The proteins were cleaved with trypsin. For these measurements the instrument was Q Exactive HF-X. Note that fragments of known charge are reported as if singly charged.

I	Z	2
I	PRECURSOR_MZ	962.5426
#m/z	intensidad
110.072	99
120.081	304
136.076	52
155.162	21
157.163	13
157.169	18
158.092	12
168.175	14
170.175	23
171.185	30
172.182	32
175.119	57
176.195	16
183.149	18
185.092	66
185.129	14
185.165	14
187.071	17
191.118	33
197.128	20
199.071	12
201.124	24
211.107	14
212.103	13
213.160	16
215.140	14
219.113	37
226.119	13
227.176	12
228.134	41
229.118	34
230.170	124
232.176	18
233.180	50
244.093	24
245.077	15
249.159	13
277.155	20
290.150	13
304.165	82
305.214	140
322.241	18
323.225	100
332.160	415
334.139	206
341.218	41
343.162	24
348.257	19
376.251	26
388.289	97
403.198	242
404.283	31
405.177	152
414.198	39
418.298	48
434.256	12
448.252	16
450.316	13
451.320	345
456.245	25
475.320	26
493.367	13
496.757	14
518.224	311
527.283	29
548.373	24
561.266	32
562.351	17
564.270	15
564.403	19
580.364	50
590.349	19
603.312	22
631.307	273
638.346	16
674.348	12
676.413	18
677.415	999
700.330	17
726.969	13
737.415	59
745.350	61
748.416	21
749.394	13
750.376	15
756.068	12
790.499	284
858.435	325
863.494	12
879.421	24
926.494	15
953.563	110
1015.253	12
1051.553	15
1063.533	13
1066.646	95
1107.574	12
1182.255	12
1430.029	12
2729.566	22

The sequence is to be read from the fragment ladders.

From precursor m/z 962.5426 and charge 2+, the neutral mass comes to 1923.071 Da.

For the y series, read from the C-terminus and start from water plus a proton (19.018):
y1 451.320: +432.302 = K(+304.21)
y2 580.364: +129.044 = E
y3 677.415: +97.051 = P
y4 790.499: +113.084 = L/I
y5 953.563: +163.064 = Y
y6 1066.646: +113.083 = L/I
Remainder from the last y ion to MH+: 857.43 = a gap that this step does not resolve

Series: b; read from: N-terminus; start: a proton (1.007):
b2 185.092: +184.085 = perhaps P + S (order unknown)
b3 332.160: +147.068 = F
b4 403.198: +71.038 = A
b5 518.224: +115.026 = D
b6 631.307: +113.083 = L/I
b7 745.350: +114.043 = N
b8 858.435: +113.085 = L/I

That gives [gap 184.085]FADLNLLYLPEK(+304.21); these steps do not settle the rest. Any L could be I.

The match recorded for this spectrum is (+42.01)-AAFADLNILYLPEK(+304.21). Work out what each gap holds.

184.085: (+42.01)-AA, 184.085 by calculation
Its calculated mass is 1923.068 Da, and the precursor gives 1923.071.

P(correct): 99%
Peak identities: 120.081: F immonium; 136.076: Y immonium; 185.092: b2; 187.071: int AD; 191.118: int AF-CO; 201.124: int DL-CO; 219.113: int AF; 227.176: int IL; 228.134: int LN; 229.118: int DL; 249.159: int LY-CO; 277.155: int LY; 290.150: int AFA; 304.165: a3; 305.214: cleaved tag; 332.160: b3; 334.139: int FAD; 341.218: int LNI; 343.162: int DLN; 403.198: b4; 405.177: int AFAD; 414.198: int ADLN; 451.320: y1; 456.245: int DLNI; 518.224: b5; 562.351: y2-H2O; 580.364: y2; 603.312: a6; 631.307: b6; 677.415: y3; 745.350: b7; 790.499: y4; 858.435: b8; 953.563: y5; 1066.646: y6